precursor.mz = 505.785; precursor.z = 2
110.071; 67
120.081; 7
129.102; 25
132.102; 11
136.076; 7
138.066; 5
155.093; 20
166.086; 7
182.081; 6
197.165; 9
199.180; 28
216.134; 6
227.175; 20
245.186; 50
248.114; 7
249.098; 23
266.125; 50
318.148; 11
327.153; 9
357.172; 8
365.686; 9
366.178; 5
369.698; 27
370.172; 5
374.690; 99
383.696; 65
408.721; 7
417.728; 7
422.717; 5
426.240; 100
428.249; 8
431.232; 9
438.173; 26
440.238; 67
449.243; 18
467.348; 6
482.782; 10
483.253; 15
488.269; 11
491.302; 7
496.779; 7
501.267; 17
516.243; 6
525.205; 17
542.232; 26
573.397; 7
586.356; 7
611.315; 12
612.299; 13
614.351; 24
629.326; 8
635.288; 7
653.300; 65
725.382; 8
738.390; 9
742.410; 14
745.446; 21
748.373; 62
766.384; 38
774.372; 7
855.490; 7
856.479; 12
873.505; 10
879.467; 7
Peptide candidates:
#1 HQGDSKLLI (confident)
Chemical formula: C44H75N13O14; Share of listed intensity explained: 62%; Cleavages seen: 7 of 8; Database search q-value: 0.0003; Protein: TBC1 domain family member 15 (TBC1D15, Q8TC07); Location: 166-174; Observed mass: 1009.555 Da; Order taken from the database: G3-D4
Peak assignments: [(110.071, "immonium H"), (132.102, "y1"), (216.134, "internal SK"), (227.175, "y2-H2O"), (245.186, "y2"), (248.114, "b2-H2O"), (249.098, "b2-NH3"), (266.125, "b2"), (318.148, "b6-H2O++"), (327.153, "b6++"), (374.690, "b7-H2O++"), (383.696, "b7++"), (428.249, "y8-H2O++"), (431.232, "b8-H2O++"), (438.173, "b4"), (440.238, "b8++"), (496.779, "prec-H2O++"), (525.205, "b5"), (573.397, "y5"), (635.288, "b6-H2O"), (653.300, "b6"), (738.390, "a7"), (745.446, "y7"), (748.373, "b7-H2O"), (766.384, "b7"), (855.490, "y8-H2O"), (856.479, "y8-NH3"), (873.505, "y8"), (879.467, "b8")]

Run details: The specimen is from Homo sapiens. Peptides analyzed as is, no protease digest. The spectra come from Orbitrap Fusion Lumos, and fragmentation was by HCD.